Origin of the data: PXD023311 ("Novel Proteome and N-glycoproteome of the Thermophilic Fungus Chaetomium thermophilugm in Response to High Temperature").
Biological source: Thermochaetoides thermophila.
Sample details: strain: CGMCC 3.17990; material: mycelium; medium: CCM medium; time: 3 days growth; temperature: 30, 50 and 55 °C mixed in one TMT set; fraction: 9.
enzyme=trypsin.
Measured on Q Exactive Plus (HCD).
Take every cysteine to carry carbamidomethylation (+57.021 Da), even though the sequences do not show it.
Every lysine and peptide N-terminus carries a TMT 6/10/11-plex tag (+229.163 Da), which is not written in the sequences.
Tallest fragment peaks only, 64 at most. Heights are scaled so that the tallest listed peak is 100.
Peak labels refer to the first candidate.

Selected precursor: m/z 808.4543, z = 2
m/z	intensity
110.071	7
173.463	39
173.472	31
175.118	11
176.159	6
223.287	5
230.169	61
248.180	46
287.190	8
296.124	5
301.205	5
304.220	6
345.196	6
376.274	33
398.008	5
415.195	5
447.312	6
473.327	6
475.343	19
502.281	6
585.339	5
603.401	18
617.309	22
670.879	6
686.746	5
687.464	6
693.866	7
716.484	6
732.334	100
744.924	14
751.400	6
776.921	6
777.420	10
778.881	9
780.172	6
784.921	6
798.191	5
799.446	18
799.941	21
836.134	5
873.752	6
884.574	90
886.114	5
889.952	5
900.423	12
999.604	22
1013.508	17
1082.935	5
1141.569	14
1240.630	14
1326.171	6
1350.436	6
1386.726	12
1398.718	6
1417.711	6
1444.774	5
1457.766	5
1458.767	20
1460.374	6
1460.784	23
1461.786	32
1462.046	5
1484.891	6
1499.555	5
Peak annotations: 230.169 (intact tag) | 287.190 (b1) | 376.274 (y1) | 475.343 (y2) | 502.281 (b3) | 603.401 (y3) | 617.309 (b4) | 716.484 (y4) | 732.334 (b5) | 799.446 (precursor-H2O++) | 799.941 (precursor-NH3++) | 884.574 (y6) | 900.423 (b7) | 999.604 (y7) | 1013.508 (b8) | 1141.569 (b9) | 1240.630 (b10)
Leading candidate: GSQDDPALQVK (high)
Modified residues: only the fixed ones
Molecular formula: C64[13C]8H120N16[15N]2O23
Mass error: -2.6 ppm
Explained intensity: 51%
Cleavages seen: 8 of 10
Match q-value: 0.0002
Protein's organism: Chaetomium thermophilum
Observed mass: 1614.894 Da
Order not fixed by the main ion series: S2-Q3, P6-A7